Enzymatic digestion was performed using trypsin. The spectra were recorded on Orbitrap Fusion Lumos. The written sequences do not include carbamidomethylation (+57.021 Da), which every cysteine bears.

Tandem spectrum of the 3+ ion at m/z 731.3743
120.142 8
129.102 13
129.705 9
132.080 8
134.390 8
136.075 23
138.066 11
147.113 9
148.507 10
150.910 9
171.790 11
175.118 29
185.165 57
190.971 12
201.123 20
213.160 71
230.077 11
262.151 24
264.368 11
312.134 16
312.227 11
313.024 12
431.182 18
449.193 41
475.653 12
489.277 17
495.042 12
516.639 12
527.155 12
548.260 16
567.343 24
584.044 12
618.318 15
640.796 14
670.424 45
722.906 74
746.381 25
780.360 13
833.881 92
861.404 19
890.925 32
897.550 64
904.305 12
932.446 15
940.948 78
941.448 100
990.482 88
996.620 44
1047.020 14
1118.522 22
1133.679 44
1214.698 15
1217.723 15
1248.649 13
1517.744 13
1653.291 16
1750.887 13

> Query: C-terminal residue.
It is arginine (R).

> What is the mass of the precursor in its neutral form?
Take the m/z, subtract 1.00728, multiply what remains by 3, and you get 2191.101 Da.

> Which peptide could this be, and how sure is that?
VLVTLGGRYDWADQESLNR
Match probability: 0.99
Other contenders: none

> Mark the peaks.
y16++ isotope = 941.448, y14++ = 833.881, y17++ = 990.482, y16++ = 940.948, b2 = 213.160, a2 = 185.165, y1 = 175.118, y6 = 746.381, immonium Y = 136.075, y9 = 1118.522, y7 = 861.404, y4 = 489.277, y5 = 618.318, y8 = 932.446, y18++ = 1047.020, b3 = 312.227

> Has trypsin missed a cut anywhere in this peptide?
1, C-terminal to R8.